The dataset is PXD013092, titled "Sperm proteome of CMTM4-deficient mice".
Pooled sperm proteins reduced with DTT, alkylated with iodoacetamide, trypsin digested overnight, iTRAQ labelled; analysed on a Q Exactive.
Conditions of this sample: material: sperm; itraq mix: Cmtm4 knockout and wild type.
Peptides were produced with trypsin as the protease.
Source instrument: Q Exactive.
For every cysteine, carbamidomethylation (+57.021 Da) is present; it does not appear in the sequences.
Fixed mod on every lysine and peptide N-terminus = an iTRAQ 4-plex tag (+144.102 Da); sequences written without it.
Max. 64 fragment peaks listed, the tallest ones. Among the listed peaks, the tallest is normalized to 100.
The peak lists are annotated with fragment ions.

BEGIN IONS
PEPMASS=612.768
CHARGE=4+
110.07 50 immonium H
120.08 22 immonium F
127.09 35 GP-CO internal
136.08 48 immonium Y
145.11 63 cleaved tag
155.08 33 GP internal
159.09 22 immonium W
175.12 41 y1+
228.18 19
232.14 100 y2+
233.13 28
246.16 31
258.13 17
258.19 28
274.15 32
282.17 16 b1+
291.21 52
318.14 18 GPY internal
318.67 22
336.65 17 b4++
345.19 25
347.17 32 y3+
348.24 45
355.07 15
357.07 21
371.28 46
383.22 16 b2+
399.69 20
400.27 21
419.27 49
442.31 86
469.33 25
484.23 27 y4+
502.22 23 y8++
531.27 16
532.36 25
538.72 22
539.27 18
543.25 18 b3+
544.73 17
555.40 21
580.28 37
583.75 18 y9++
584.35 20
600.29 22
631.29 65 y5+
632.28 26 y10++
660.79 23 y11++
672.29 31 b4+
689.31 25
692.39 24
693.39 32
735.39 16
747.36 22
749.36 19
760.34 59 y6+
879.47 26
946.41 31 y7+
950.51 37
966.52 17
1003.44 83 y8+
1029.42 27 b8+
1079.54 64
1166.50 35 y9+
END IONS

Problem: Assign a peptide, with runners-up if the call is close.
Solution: HTCEQGDGVGPYGWEFHDGR
Match confidence: very high

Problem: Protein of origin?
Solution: Mannosyl-oligosaccharide glucosidase (Mogs, Q80UM7), residues 134 to 153.

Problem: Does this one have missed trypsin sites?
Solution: Count: 0.

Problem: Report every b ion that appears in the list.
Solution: b1, b2, b3, b4 and b8.

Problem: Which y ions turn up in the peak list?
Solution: y1, y2, y3, y4, y5, y6, y7, y8, y9, y10 and y11.